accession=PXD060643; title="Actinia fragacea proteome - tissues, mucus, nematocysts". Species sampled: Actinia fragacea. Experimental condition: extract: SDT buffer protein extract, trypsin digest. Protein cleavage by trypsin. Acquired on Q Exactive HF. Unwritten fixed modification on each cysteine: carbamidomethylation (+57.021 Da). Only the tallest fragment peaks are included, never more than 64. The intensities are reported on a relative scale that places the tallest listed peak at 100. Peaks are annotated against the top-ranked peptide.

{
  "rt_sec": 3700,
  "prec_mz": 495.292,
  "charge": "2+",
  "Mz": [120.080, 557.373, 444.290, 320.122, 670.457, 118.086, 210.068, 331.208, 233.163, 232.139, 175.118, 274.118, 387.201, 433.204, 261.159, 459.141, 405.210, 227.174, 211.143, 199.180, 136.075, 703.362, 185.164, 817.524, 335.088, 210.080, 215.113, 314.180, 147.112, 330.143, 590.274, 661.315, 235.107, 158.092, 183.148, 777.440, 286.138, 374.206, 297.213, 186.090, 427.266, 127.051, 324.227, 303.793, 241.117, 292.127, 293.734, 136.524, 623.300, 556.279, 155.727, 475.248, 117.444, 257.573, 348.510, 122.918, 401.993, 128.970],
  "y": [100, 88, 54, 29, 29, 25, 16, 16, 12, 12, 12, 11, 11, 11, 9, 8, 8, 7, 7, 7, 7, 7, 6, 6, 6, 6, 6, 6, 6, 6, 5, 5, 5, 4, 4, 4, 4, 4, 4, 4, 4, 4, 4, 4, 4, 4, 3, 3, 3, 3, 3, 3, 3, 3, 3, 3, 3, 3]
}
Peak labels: 120.080 immonium F, 158.092 y1-NH3, 175.118 y1, 199.180 int(LI-CO), 215.113 y2-NH3, 227.174 int(LI), 232.139 y2, 233.163 int(FL-CO), 261.159 int(FL), 292.127 a3, 314.180 y3-NH3, 320.122 b3, 331.208 y3, 405.210 a4, 427.266 y4-NH3, 433.204 b4, 444.290 y4, 557.373 y5, 670.457 y6, 817.524 y7
Proposed sequence: GDFLILVGR - 99%
Mods: none
Formula: C46H76N12O12
Calculated monoisotopic mass: 988.5706 Da
Explained intensity: 66%
From protein: Uncharacterized protein LOC116286320 (LOC116286320, A0A6P8GZW7)
Position in protein: 253-261
Precursor neutral mass: 988.569 Da
Order not shown by the fragments: G1-D2